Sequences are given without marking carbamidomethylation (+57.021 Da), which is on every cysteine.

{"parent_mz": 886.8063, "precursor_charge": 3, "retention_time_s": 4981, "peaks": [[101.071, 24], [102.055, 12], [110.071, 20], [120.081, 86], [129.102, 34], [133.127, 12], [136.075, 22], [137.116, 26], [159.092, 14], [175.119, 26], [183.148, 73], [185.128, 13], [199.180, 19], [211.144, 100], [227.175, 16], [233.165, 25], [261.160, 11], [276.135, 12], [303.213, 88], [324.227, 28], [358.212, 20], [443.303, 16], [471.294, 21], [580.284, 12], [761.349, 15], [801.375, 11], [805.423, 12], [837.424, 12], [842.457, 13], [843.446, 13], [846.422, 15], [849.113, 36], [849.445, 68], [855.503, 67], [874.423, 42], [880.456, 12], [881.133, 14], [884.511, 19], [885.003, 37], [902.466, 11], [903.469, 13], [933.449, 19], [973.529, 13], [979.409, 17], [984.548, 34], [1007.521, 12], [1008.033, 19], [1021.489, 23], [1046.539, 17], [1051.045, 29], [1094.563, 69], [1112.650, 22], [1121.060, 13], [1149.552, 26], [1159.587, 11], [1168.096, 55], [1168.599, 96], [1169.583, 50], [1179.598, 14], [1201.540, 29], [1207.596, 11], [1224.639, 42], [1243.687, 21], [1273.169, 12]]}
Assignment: LPLFSSCQIQQLMKEPVLQDKR
Assignment confidence: 99%
Other candidates: none close
PTMs: only the fixed ones
Cleavages seen: 14 of 21
Source protein: DDB1- and CUL4-associated factor 1 (DCAF1, Q9Y4B6)
Residues: 778-799
Organism: Homo sapiens
Peaks accounted for: y1 175.119; y2 303.213; y7 855.503; y8 984.548; y9 1112.650; y10 1243.687; y16 2+ 1007.521; y17 2+ 1051.045; y18 2+ 1094.563; y19 2+ 1168.096; y20 2+ 1224.639; y21 2+ 1273.169; y21 3+ 849.113; b2 211.144; b3 324.227; b4 471.294; b8 933.449; b9 1046.539; b15 2+ 902.466; y19-NH3 2+ 1159.587; a2 183.148; a4 443.303; precursor-NH3 3+ 881.133; int. LF-CO 233.165; int. LF 261.160; int. PLF 358.212; Imm-Q 101.071; Imm-E 102.055; Imm-F 120.081; y21 3+ iso1 849.445; y19 2+ iso1 1168.599

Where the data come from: Organism of origin: Homo sapiens. Sample details: extract: whole proteome; method: triplex SILAC (light/medium/heavy), basic reversed-phase fractionation, Q Exactive; silac mix: light lenalidomide 1 uM, medium lenalidomide 10 uM, heavy DMSO; fraction: 08. Digest: trypsin. MS/MS fragmentation: HCD.